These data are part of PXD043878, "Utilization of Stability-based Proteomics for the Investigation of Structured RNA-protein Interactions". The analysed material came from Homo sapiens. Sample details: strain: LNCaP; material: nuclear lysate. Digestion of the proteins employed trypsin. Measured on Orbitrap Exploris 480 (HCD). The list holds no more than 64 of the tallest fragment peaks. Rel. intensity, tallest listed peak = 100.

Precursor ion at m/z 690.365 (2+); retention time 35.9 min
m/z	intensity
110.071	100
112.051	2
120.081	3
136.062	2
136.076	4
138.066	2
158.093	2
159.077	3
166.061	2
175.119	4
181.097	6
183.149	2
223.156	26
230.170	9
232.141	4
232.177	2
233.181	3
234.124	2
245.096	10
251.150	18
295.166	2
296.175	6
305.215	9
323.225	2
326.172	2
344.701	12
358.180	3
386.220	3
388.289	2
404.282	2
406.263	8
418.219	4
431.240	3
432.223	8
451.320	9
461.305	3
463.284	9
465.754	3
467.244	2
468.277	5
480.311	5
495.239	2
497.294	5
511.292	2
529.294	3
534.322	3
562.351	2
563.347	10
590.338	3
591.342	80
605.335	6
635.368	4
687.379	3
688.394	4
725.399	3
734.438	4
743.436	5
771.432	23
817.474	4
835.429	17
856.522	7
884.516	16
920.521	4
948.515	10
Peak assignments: 295.166 y2 +IY; 432.223 y3 +H; 406.263 b1 +[TMTpro]-T; 463.284 b2 +G; 591.342 b3 +Q; 688.394 b4 +P; 835.429 b5 +M[Oxidation]; 948.515 b6 +I; 725.399 y6-64; 771.432 b5-64; 884.516 b6-64; 563.347 a3; 920.521 a6; 223.156 internal-IH-28; 245.096 internal-PM[Oxidation]; 251.150 internal-IH; 358.180 internal-PM[Oxidation]I; 495.239 internal-PM[Oxidation]IH; 110.071 imm H; 136.076 imm Y; 305.215 tag ion
Candidate sequences:
1. [TMTpro]-TGQPM[Oxidation]IHIY	secure
Chemical formula: C56[13C]7H99N13[15N]2O17S
Calculated mass: 1378.7240 Da
Matched intensity: 69%
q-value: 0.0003
Protein's organism: Homo sapiens
Measured neutral mass: 1378.715 Da
Specificity: one end was not made by the enzyme